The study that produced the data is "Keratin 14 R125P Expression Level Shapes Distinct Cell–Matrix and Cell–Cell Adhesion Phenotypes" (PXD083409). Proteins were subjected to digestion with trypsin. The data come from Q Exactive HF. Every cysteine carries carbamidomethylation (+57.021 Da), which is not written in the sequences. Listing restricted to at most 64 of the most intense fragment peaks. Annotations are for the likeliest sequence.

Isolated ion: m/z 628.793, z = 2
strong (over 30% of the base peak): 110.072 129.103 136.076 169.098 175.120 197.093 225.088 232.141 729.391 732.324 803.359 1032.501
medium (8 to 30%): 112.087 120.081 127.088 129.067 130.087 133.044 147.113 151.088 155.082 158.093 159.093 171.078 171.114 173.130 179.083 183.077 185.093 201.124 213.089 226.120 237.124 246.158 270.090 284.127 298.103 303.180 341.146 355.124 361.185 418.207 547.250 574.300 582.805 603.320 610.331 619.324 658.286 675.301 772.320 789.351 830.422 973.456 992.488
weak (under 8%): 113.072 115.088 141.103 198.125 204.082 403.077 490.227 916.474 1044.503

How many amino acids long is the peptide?
Residues: 13.

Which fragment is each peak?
{"immonium R-NH3": 112.087, "immonium C(cam)": 133.044, "y_1-NH3": 158.093, "y_1": 175.120, "a_2": 185.093, "b_2": 213.089, "internal PAG": 226.120, "y_2": 232.141, "b_3": 284.127, "y_3": 303.180, "b_4": 341.146, "y_4": 418.207, "y_6": 675.301, "y_7": 732.324, "y_8": 803.359, "y_10": 973.456, "y_11": 1044.503}

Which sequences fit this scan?
DPAGIAGPCDAGR (0.99)

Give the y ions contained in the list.
y1, y2, y3, y4, y6, y7, y8, y10 and y11.

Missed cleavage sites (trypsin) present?
No.